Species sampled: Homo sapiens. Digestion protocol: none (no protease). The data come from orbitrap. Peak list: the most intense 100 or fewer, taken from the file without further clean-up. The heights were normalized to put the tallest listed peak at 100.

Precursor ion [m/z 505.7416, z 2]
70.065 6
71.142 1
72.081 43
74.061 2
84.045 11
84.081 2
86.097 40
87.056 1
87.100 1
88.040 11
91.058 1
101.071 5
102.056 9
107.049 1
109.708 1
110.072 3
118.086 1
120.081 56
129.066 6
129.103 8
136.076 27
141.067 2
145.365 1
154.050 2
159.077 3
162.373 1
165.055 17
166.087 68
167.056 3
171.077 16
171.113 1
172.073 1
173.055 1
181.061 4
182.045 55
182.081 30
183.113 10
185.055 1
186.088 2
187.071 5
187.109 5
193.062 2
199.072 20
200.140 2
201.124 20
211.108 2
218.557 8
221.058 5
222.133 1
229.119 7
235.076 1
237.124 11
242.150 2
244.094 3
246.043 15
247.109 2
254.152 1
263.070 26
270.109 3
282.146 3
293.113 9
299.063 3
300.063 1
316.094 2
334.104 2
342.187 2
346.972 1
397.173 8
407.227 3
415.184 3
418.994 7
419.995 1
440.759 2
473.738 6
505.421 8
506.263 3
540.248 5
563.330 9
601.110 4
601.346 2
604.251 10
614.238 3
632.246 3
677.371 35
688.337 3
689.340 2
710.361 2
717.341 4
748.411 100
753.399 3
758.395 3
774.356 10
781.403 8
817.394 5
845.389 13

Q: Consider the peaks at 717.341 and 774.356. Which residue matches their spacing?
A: For a gap of 57.015, the match is glycine (G), with residue mass 57.021.

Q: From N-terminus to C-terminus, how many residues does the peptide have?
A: Residue count: 9.

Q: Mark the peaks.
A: 748.41 y7+, 166.09 y1+, 120.08 F immonium, 86.10 L/I immonium, 677.37 y6+, 263.07 b2+, 199.07 b2-CH4SO+, 845.39 b8+, 88.04 a1+, 237.12 y2+, 604.25 b5+, 774.36 b7+, 563.33 y5+, 129.07 internal GA, 473.74 prec-CH4SO++, 101.07 internal GA-CO, 817.39 a8+, 717.34 b6+, 270.11 b3-CH4SO+, 407.23 y4+, 689.34 a6+, 342.19 internal ANR, 710.36 b7-CH4SO+, 334.10 b3+, 242.15 internal IGA, 316.09 b3-H2O+, 186.09 internal AN, 235.08 a2+, 171.11 internal IG, 87.06 N immonium, 87.10 L/I immonium isotope

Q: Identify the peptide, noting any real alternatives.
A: DM[Oxidation]ANRIGAF
Confidence in the match: near certain, 99%

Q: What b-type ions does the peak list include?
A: b2, b3, b5, b6, b7 and b8.

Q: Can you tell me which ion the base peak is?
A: m/z 748.411 = y7+; the last 7 residues (ANRIGAF), charge 1+.